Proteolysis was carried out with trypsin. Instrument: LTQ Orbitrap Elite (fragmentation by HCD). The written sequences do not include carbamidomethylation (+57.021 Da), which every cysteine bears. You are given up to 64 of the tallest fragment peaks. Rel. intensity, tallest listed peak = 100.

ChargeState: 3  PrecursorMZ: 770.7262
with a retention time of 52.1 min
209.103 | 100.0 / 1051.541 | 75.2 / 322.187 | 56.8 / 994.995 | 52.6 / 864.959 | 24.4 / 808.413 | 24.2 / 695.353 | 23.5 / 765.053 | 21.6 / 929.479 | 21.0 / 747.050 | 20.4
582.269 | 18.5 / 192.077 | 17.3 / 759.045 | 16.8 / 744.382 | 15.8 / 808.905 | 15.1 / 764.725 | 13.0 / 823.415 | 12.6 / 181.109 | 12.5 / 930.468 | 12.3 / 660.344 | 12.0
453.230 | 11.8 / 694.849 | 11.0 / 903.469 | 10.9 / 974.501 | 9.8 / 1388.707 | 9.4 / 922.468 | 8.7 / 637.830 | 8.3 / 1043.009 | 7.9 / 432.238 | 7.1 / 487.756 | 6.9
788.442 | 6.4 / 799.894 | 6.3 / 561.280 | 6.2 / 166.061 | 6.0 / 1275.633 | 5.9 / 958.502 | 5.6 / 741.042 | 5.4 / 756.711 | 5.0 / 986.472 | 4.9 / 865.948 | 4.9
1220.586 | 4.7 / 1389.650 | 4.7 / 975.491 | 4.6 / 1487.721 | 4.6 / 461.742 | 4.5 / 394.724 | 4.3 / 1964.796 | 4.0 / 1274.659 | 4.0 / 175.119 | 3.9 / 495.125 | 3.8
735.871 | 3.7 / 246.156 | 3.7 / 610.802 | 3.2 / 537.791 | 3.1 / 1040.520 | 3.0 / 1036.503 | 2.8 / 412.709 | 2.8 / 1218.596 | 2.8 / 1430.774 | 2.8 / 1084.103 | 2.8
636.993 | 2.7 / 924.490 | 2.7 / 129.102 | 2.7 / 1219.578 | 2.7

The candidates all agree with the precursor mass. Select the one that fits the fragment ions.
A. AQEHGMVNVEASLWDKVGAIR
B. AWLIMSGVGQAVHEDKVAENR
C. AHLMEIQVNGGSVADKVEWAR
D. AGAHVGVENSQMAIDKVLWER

(C)
Matches among the b and y ions: 1 for A, 1 for B, 28 for C and 1 for D.

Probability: 99%
Peaks accounted for: 175.119: y1; 181.109: a2; 209.103: b2; 246.156: y2; 322.187: b3; 394.724: y6^2; 432.238: y3; 453.230: b4; 461.742: b8^2; 487.756: y8^2; 561.280: y4; 582.269: b5; 637.830: y12^2; 660.344: y5; 694.849: y13^2; 695.353: b6; 735.871: y14-NH3^2; 744.382: y14^2; 747.050: y20^3; 764.725: precursor-H2O^3; 765.053: precursor-NH3^3; 788.442: y6; 799.894: y15-NH3^2; 808.413: y15^2; 823.415: b7; 864.959: y16^2; 903.469: y7; 922.468: b8; 929.479: y17^2; 974.501: y8; 986.472: y18-NH3^2; 994.995: y18^2; 1043.009: y19-NH3^2; 1051.541: y19^2; 1219.578: b12-H2O; 1220.586: b12-NH3; 1274.659: y12; 1388.707: y13